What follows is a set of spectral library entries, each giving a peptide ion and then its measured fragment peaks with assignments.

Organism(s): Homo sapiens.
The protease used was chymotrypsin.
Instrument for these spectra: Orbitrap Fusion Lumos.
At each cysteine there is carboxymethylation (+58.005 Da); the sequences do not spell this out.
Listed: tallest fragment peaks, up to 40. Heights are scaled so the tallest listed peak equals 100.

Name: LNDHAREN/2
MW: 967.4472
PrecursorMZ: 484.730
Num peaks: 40
107.9668 9
158.9636 34
178.3576 6
255.0768 11
277.0588 66
294.8844 15
295.0691 11
313.6538 11 y5++
313.8823 14
338.0317 7
354.0731 7
355.0579 18
369.0739 55
370.0725 15
371.0807 15
371.1668 9 y6++
381.0740 14
388.8707 12
389.8564 10
391.8738 9
396.0770 7
398.1000 48
409.2209 7
418.7027 6 b7++
419.6716 11 y7-NH3++
423.0955 10
428.1872 18 y7++
438.1066 7
440.1218 100
442.0986 6
443.0977 60
467.1078 7
468.0916 13
476.2144 27 prec-NH3++
486.8459 14
489.2391 11 y4
626.3032 13 y5
741.3273 13 y6
855.3683 7 y7
866.3321 7
ID confidence: 99%

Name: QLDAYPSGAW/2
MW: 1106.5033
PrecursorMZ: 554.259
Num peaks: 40
101.0704 5 a1
120.0799 7
129.1013 11
136.0752 9 imm Y
155.0695 5
159.0913 21 imm W
166.0862 8
173.1264 6
183.1483 14
187.1433 17
188.0703 100
197.1272 5
205.0969 56 y1
210.0243 4
211.1426 8
215.1381 4
276.1335 11 y2
292.1273 4
309.7965 4
313.1485 13 int PSGA
318.7518 4
327.1331 5
332.1568 5
340.1498 8 b3-NH3
357.1762 7 b3
410.2079 5 b4-H2O
411.1856 9 b4-NH3
428.2103 9 b4
497.2699 6
517.2414 21 y5
536.1355 6
573.2616 8 b5-H2O
591.2729 15 b5
669.3226 6
742.3245 5
832.3840 7 b8
868.4683 7
885.4081 6 b9-H2O
892.4749 9
896.4554 17
ID confidence: 99%

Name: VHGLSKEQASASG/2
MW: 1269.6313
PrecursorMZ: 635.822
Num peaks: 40
110.0704 10 imm H
163.0696 11 y2
166.0605 25
193.0797 6
209.1385 10 a2
220.1071 30
237.1340 100 b2
294.1565 20 b3
407.2371 9 b4
475.7531 7 b9++
494.2703 7 b5
510.2602 7 b10-H2O++
519.2679 13 b10++
538.2639 8
543.9528 7
545.2642 6
545.7862 17 b11-H2O++
546.2750 13 b11-NH3++
554.7853 21 b11++
556.7845 7
577.7820 7 y12-NH3++
581.7961 6
584.3030 7
586.2863 42 y12++
598.3063 23 b12++
606.3049 8
618.3020 24
626.8197 14 prec-H2O++
627.3062 20 prec-NH3++
628.0590 9
632.5673 8
751.3986 7 b7
769.7119 8
770.0396 25
770.3756 8
864.4031 12 y9
872.4529 7
950.4977 13 b9
1016.4930 7 y11-H2O
1034.5110 69 y11
ID confidence: 99%